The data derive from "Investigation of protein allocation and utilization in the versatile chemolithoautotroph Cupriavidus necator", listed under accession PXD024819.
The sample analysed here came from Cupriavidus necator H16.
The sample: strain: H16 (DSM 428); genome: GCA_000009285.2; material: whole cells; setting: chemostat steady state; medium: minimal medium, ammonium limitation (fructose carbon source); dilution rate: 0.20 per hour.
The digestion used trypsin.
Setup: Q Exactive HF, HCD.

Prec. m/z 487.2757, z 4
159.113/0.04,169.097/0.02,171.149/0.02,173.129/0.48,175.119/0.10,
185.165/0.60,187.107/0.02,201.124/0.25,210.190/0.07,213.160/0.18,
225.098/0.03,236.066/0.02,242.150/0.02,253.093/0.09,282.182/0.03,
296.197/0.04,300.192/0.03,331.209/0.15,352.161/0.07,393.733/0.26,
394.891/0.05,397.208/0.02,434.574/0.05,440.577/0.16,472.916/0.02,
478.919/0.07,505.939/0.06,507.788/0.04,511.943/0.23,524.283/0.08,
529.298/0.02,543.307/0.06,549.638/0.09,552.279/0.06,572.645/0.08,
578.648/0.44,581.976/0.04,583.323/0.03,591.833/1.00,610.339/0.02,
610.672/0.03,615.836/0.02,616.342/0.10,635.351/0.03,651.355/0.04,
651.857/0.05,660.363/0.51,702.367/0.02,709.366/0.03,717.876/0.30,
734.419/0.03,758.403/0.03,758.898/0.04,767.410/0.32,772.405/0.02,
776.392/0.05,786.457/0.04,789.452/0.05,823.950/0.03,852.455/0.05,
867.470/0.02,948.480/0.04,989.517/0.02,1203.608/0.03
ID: VLSIVDHPALDAIRDGVR
Confidence: 0.99
Alternatives: nothing close
Precursor mass error: -0.4 ppm; Intensity explained: 85%; Cleavages seen: 12 of 17; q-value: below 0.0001; Taxon: Cupriavidus necator; Measured neutral mass: 1945.074 Da; Order taken from the database: V1-L2, L10-D11, I13-D15, G16-V17
Peak annotations: 169.097 = PA internal, 173.129 = LS-CO internal, 175.119 = y1+, 185.165 = a2+, 201.124 = LS internal, 213.160 = b2+, 225.098 = DH-CO internal, 253.093 = DH internal, 282.182 = b3-H2O+, 300.192 = b3+, 331.209 = y3+, 352.161 = VDH internal, 393.733 = y7++, 394.891 = y11+++, 397.208 = PALD internal, 440.577 = y12+++, 478.919 = y13+++, 507.788 = y9++, 511.943 = y14+++, 543.307 = y10++, 549.638 = y15+++, 578.648 = y16+++, 583.323 = y11-NH3++, 591.833 = y11++, 616.342 = b12++, 651.355 = y12-H2O++, 651.857 = y12-H2O++ M+1, 660.363 = y12++, 709.366 = y13-NH3++, 717.876 = y13++, 758.403 = y14-H2O++, 758.898 = y14-NH3++, 767.410 = y14++, 786.457 = y7+, 823.950 = y15++, 867.470 = y16++